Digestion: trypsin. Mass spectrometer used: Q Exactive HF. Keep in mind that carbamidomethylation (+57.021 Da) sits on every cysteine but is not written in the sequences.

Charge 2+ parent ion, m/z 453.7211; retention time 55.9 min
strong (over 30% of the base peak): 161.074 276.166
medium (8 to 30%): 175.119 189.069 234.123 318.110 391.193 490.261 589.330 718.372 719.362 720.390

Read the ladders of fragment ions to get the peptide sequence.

Precursor: m/z 453.7211; charge: 2+; neutral mass: 905.428 Da.

y ladder, starting at 19.018 for water plus a proton, read from the C-terminus:
y1 175.119: +156.101 = R
y2 276.166: +101.047 = T
y3 391.193: +115.027 = D
y4 490.261: +99.068 = V
y5 589.330: +99.069 = V
y6 718.372: +129.042 = E
From the final y ion to the full peptide (MH+): 188.06 = a gap that could be G + M, or S + T

For the b series, read from the N-terminus and start from a proton (1.007):
b2 189.069: +188.062 = a gap that could be G + M, or S + T
b3 318.110: +129.041 = E

Partial sequence: [188.062 Da]EVVDTR.

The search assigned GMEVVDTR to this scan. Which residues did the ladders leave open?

188.062 = GM (calculated 188.062)
Peptide mass: 905.428 Da (calculated).

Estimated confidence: firm, 99%
Fragment assignments: 276.166 [y(2)] | 161.074 [a(2)] | 589.330 [y(5)] | 189.069 [b(2)] | 175.119 [y(1)] | 718.372 [y(6)] | 490.261 [y(4)] | 391.193 [y(3)] | 318.110 [b(3)]